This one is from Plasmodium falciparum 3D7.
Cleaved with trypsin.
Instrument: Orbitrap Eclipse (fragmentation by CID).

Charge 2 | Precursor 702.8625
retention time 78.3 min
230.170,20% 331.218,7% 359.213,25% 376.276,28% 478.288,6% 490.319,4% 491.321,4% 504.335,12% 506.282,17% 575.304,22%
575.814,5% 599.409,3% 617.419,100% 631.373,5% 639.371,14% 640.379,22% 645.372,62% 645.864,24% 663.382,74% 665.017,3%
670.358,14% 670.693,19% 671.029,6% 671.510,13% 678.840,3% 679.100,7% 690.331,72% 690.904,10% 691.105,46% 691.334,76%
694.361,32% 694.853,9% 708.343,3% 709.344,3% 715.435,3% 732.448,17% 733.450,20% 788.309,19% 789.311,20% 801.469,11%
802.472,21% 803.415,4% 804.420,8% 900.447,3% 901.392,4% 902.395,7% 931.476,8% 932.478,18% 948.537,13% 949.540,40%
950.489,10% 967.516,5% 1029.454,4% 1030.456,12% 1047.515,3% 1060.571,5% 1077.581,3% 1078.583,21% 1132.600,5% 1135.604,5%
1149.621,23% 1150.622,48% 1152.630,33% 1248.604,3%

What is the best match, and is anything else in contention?
[+229.1629]-EFS[+79.9663]DLQK[+229.1629], high, 99%

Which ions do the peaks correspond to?
376.276 y1, 504.335 y2, 617.419 y3, 732.448 y4, 359.213 b1, 506.282 b2, 788.309 b4, 901.392 b5, 1029.454 b6, 599.409 y3-H2O, 801.469 y5-H3PO4, 948.537 y6-H3PO4, 575.304 b3-H3PO4, 690.331 b4-H3PO4, 803.415 b5-H3PO4, 931.476 b6-H3PO4, 331.218 a1, 478.288 a2, 230.170 tag ion

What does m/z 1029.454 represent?
Peak at m/z 1029.454, assigned b6: the first 6 residues (EFSDLQ), charge 1+.

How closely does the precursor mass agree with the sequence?
The mass error is +0.1 ppm, as the calculated m/z is 702.8624.